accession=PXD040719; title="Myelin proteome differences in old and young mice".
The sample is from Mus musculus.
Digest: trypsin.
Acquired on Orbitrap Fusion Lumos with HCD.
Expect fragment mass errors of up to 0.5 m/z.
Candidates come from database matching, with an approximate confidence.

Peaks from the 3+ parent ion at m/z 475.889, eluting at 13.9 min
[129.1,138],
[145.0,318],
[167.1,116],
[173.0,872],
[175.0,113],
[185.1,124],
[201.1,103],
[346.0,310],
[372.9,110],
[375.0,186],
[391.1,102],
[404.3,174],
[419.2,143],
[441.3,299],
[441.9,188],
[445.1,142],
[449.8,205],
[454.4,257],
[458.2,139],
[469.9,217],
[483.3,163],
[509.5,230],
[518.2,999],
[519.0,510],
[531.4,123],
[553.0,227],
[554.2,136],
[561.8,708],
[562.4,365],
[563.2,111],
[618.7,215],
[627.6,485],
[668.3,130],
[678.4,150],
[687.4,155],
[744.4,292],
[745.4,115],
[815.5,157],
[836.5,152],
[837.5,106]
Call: (carb)-EMSPGHGPGETRK (90%)
Elemental formula: C57H92N20O21S | Theoretical neutral mass: 1424.6467 Da | Intensity explained: 57% | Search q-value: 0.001 | Protein: Band 4.1-like protein 2 (Epb41l2, O70318) | Taxon: Mus musculus | Observed mass: 1424.645 Da
Assigned peaks:
[129.1,138] [unassigned],
[145.0,318] [a1],
[167.1,116] [unassigned],
[173.0,872] [b1],
[175.0,113] [unassigned],
[185.1,124] [unassigned],
[201.1,103] [unassigned],
[346.0,310] [y10+++],
[372.9,110] [y7++],
[375.0,186] [unassigned],
[391.1,102] [b3],
[404.3,174] [y3],
[419.2,143] [unassigned],
[441.3,299] [y8++],
[441.9,188] [unassigned],
[445.1,142] [unassigned],
[449.8,205] [unassigned],
[454.4,257] [unassigned],
[458.2,139] [unassigned],
[469.9,217] [y9++],
[483.3,163] [unassigned],
[509.5,230] [y10-H2O++],
[518.2,999] [y10++],
[519.0,510] [unassigned],
[531.4,123] [unassigned],
[553.0,227] [unassigned],
[554.2,136] [unassigned],
[561.8,708] [y11++],
[562.4,365] [unassigned],
[563.2,111] [unassigned],
[618.7,215] [unassigned],
[627.6,485] [y12++],
[668.3,130] [unassigned],
[678.4,150] [unassigned],
[687.4,155] [y6],
[744.4,292] [y7],
[745.4,115] [y7 M+1],
[815.5,157] [unassigned],
[836.5,152] [b8],
[837.5,106] [unassigned]